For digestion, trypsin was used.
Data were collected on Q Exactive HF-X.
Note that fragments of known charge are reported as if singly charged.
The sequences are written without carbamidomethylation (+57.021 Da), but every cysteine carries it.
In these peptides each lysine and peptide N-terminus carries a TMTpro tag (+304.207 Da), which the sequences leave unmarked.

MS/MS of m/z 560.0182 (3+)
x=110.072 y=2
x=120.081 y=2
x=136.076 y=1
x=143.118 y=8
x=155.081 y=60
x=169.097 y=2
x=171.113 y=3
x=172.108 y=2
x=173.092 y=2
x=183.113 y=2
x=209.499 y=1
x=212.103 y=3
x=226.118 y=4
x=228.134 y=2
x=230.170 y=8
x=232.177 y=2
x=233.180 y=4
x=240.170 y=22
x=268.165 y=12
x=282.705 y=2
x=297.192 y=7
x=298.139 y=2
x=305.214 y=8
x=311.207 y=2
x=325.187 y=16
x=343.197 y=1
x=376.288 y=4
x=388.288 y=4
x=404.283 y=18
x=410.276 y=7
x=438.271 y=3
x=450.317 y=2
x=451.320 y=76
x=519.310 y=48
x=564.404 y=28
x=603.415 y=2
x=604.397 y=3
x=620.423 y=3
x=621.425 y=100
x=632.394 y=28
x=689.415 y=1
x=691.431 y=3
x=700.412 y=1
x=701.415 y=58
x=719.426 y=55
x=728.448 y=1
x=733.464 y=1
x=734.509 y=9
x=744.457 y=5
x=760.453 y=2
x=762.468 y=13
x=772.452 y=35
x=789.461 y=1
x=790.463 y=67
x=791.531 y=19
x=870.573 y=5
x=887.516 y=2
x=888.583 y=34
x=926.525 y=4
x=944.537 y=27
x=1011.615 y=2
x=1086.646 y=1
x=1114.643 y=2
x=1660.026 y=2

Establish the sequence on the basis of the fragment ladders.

From precursor m/z 560.0182 and charge 3+, the neutral mass comes to 1677.033 Da.

y-ion series, C-terminus onward, starting at 19.018 (water plus a proton):
y1 451.320: +432.302 = K(+304.21)
y2 564.404: +113.084 = L/I
y3 621.425: +57.021 = G
y4 734.509: +113.084 = L/I
y5 791.531: +57.022 = G
y6 888.583: +97.052 = P
Remainder from the last y ion to MH+: 789.46 = an open gap

b series, N-terminal end first, starting from the mass of a proton (1.007):
b1 404.283: +403.276 = V with the terminal +304.21
b2 519.310: +115.027 = D
b3 632.394: +113.084 = L/I
b4 719.426: +87.032 = S
b5 790.463: +71.037 = A
b6 887.516: +97.053 = P
b7 944.537: +57.021 = G
b9 1114.643: +170.106 = maybe A + V, or G + L/I; order not shown
From the last b ion up to MH+ less water: 545.39 = maybe K(+304.21) + L/I; order not shown

The peptide comes out as VDISAPGIGLK, calculated mass 1677.032 Da. Note that the steps do not separate L from I.

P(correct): 99%
Assignments: 451.32 y1 +K | 564.40 y2 +L | 282.71 y2++ | 621.43 y3 +G | 734.51 y4 +I | 791.53 y5 +G | 888.58 y6 +P | 404.28 b1 +V | 519.31 b2 +D | 632.39 b3 +I | 719.43 b4 +S | 790.46 b5 +A | 887.52 b6 +P | 944.54 b7 +G | 1114.64 b9 +IG | 603.42 y3-H2O | 701.42 b4-H2O | 772.45 b5-H2O | 926.53 b7-H2O | 376.29 a1 | 604.40 a3 | 691.43 a4 | 762.47 a5 | 1086.65 a9 | 143.12 internal GI-CO | 155.08 internal PG | 169.10 internal AP | 171.11 internal GI | 226.12 internal APG | 228.13 internal GIG | 268.17 internal PGI | 325.19 internal PGIG | 438.27 internal PGIGL | 305.21 tag ion